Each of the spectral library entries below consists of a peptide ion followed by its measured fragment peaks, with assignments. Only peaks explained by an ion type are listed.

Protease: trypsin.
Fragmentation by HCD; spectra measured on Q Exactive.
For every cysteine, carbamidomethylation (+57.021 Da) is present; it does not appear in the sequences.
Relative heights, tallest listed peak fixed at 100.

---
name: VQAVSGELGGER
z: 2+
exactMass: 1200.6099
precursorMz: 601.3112
peaks:
- [84.045, 10, "imm. E-H2O"]
- [86.097, 54, "imm. L/I"]
- [101.071, 9, "imm. Q"]
- [102.055, 27, "imm. E"]
- [112.087, 9, "imm. R-NH3"]
- [175.119, 34, "y1"]
- [200.103, 9, "int QA"]
- [211.108, 33, "b2-NH3"]
- [228.134, 89, "b2"]
- [282.143, 6, "b3-NH3"]
- [299.171, 47, "b3"]
- [344.158, 7, "y3-NH3"]
- [373.171, 5, "int VSGE"]
- [401.175, 7, "y4-NH3"]
- [418.204, 11, "y4"]
- [514.263, 7, "y5-NH3"]
- [531.287, 21, "y5"]
- [542.770, 7, "y11-H2O²⁺"]
- [543.272, 8, "y11-H2O²⁺ 13C"]
- [660.331, 8, "y6"]
- [717.351, 25, "y7"]
- [804.385, 71, "y8"]
- [903.452, 39, "y9"]
- [957.467, 6, "y10-NH3"]
- [974.490, 100, "y10"]
Confidence: confident, 99%